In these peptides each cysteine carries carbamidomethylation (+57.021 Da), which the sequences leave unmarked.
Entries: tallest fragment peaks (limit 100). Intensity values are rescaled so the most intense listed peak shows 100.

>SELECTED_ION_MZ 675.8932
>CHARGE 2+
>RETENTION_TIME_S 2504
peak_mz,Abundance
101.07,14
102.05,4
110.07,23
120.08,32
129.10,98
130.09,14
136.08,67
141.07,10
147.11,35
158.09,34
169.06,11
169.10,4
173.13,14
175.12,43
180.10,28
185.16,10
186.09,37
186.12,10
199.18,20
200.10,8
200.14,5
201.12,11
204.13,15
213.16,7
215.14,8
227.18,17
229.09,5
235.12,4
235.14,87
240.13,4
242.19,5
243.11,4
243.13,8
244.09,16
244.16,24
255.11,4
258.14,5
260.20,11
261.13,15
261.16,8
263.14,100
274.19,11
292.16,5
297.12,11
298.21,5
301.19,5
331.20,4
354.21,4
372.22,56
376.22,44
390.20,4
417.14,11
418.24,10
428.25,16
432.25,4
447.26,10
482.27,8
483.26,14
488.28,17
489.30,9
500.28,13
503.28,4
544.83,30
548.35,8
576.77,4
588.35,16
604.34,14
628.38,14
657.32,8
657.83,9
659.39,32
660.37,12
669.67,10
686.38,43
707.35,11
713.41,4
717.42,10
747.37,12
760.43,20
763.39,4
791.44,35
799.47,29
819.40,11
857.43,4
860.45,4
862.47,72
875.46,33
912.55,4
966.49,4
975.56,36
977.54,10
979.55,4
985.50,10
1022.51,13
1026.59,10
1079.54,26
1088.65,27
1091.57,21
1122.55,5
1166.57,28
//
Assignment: YVLLAYKQPAGK
ID confidence: 99%
Molecular formula: C65H103N15O16
Calculated monoisotopic mass: 1349.7707 Da
Explained intensity: 46%
Cleavages seen: 9 of 11
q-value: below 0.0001
Protein: Uncharacterized protein (100124111, A0A7M7IUD7)
Protein positions: 136-147
Taxon: Nasonia vitripennis
Neutral mass: 1349.772 Da
Order not fixed by the main ion series: Y1-V2, P9-A10
Ion assignments: 101.07: Q immonium; 129.10: y1-H2O; 130.09: y1-NH3; 136.08: Y immonium; 147.11: y1; 186.12: y2-H2O; 204.13: y2; 235.14: a2; 258.14: y3-NH3; 263.14: b2; 298.21: internal LLA; 354.21: y4-H2O; 372.22: y4; 376.22: b3; 483.26: y5-NH3; 488.28: y9++; 489.30: b4; 500.28: y5; 544.83: y10++; 628.38: y6; 791.44: y7; 862.47: y8; 975.56: y9; 979.55: b8; 1088.65: y10

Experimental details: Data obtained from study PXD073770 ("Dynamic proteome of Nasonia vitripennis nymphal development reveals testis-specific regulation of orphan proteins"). organism=Nasonia vitripennis. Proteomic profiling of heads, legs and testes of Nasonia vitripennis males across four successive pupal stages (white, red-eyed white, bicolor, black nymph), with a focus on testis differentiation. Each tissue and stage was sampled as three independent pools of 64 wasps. The digestion used trypsin. Analysis was carried out on Q Exactive HF.